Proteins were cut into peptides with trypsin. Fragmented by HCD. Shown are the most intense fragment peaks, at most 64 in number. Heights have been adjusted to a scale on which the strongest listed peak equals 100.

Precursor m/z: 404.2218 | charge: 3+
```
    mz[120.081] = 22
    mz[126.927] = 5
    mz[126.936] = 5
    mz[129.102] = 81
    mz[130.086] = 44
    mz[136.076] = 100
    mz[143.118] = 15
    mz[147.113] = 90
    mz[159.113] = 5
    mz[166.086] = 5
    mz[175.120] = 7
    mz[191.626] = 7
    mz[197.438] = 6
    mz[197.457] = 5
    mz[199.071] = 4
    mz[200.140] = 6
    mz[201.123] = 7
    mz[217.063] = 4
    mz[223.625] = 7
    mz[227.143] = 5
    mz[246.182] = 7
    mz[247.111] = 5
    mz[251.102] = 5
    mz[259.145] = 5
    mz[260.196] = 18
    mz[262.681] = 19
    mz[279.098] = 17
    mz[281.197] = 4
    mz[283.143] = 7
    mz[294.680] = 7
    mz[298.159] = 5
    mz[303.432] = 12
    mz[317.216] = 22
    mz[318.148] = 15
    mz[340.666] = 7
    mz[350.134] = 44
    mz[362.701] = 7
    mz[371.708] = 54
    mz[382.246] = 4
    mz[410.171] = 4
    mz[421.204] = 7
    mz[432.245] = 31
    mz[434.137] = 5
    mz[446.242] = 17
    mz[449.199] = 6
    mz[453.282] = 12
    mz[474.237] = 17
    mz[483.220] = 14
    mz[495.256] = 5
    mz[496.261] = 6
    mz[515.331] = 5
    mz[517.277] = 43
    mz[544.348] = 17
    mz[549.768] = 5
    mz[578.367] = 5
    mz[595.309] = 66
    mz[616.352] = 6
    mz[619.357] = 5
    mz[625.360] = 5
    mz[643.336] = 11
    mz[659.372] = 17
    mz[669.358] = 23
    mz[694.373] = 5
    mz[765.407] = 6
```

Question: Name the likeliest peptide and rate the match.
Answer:
1. AKVM[Oxidation]AVYDAVK: 99%

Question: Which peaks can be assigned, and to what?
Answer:
- immonium Y, 136.08
- y1+, 147.11
- y1-H2O+, 129.10
- y5+, 595.31
- YDA internal, 350.13
- y1-NH3+, 130.09
- b5+, 517.28
- y4+, 432.25
- y3+, 317.22
- b4+, 446.24
- b9-H2O++, 474.24
- YD internal, 279.10
- VM[Oxidation]A internal, 318.15
- b5-CH4SO+, 453.28
- y2+, 246.18
- b4++, 223.63
- y7+, 765.41
- b6+, 616.35
- b2+, 200.14
- YD-CO internal, 251.10
- VM[Oxidation] internal, 247.11
- y6+, 694.37
- y3++, 159.11
- b5++, 259.15
- y5++, 298.16
- b4-CH4SO+, 382.25
- b3-H2O+, 281.20

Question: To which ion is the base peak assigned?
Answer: That peak, m/z 136.076, is immonium Y: the immonium ion of tyrosine.

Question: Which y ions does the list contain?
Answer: y1, y2, y3, y4, y5, y6 and y7.

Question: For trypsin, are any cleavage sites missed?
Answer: Number missed: 1, directly after K2.

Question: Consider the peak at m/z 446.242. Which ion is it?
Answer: The ion at m/z 446.242 is b4+, corresponding to the first 4 residues (AKVM), charge 1+.